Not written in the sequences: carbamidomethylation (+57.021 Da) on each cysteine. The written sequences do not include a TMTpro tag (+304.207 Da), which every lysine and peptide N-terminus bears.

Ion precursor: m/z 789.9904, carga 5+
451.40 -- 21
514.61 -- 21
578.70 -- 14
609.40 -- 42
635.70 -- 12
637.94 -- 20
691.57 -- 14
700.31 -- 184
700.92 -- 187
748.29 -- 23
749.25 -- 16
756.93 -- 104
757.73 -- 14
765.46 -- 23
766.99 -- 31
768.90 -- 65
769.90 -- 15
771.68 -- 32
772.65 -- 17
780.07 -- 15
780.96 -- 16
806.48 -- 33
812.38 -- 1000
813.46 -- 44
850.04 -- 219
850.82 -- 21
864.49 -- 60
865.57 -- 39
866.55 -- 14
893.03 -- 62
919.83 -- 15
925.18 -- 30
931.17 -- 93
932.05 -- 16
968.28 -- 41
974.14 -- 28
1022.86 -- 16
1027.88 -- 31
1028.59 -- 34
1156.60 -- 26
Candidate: SGNSDVYENEIPGGQYTNLHFQAHSMGLGSK
Certainty: probable, 90%
Lower-ranked matches: none
Formula: C159[13C]14H263N43[15N]4O56S
Calculated mass: 3944.9249 Da
Matched intensity: 64%
Protein match: Pyruvate carboxylase, mitochondrial (PC, P11498)
Residues: 856-886
Species: Homo sapiens
Precursor neutral mass: 3944.916 Da
Fragment assignments:
mz,ion
451.40,y1
700.31,b10²⁺
756.93,b11²⁺
812.38,y20³⁺
850.04,y21³⁺ or y13-H2O²⁺
864.49,b6
865.57,b6 isotope
931.17,y23³⁺
1156.60,b8

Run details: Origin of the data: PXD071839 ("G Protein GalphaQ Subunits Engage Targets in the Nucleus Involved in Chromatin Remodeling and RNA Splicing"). Species: Homo sapiens. Sample details: strain: HEK293A; material: cells; extract: streptavidin pulldown of biotinylated proteins; multiplexed conditions: Galphaq(Q209L)-TurboID, Galphaq(wild type)-TurboID, TurboID-CaaX control. For digestion, trypsin was used. Setup: Orbitrap Fusion, CID. Expect fragment mass errors of up to 0.5 m/z.